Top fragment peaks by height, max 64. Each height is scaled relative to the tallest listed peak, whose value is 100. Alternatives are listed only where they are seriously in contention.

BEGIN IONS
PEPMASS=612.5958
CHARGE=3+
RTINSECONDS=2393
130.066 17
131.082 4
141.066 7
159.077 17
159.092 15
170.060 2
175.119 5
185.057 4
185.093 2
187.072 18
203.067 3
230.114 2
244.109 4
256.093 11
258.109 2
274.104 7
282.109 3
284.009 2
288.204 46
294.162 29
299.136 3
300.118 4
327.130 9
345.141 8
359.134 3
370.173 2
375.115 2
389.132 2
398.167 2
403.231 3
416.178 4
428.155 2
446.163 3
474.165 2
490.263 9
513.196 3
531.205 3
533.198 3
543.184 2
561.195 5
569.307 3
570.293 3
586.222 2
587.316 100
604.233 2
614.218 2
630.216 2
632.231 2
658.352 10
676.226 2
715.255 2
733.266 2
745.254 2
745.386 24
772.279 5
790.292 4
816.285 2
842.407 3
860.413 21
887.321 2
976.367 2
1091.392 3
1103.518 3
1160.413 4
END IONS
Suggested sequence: GESAADSDGWDSAPSDLR (confident, 99%)
Mods: none
Formula: C74H110N22O33
Calculated mass: 1834.7606 Da
Precursor error: +2.7 ppm
Bond coverage: 15 of 17
From protein: PHD finger protein 23 (PHF23, Q9BUL5)
Protein positions: 68-85
Protein's organism: Homo sapiens
Measured neutral mass: 1834.766 Da
Residues the ladder does not order: G1-E2, S7-D8
What each peak is:
a2: 159.077
immonium W: 159.092
y1: 175.119
internal DS-H2O: 185.057
internal PS: 185.093
b2: 187.072
internal DS: 203.067
internal SAA: 230.114
internal GW: 244.109
b3-H2O: 256.093
internal AAD: 258.109
b3: 274.104
internal PSD-H2O: 282.109
y2: 288.204
y5++: 294.162
internal PSD: 300.118
b4-H2O: 327.130
b4: 345.141
internal DGW: 359.134
internal DSDG: 375.115
internal ADSD: 389.132
b5-H2O: 398.167
y3: 403.231
b5: 416.178
internal DGWD: 474.165
y4: 490.263
b6-H2O: 513.196
b6: 531.205
y5-H2O: 569.307
y5-NH3: 570.293
y5: 587.316
y6: 658.352
b8-H2O: 715.255
b8: 733.266
y7: 745.386
b9-H2O: 772.279
b9: 790.292
y8-H2O: 842.407
y8: 860.413
b10: 976.367
b11: 1091.392
y10: 1103.518
b12-H2O: 1160.413

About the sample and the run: Sample: Homo sapiens. Peptides were generated by digestion with trypsin. The fragmentation method was HCD.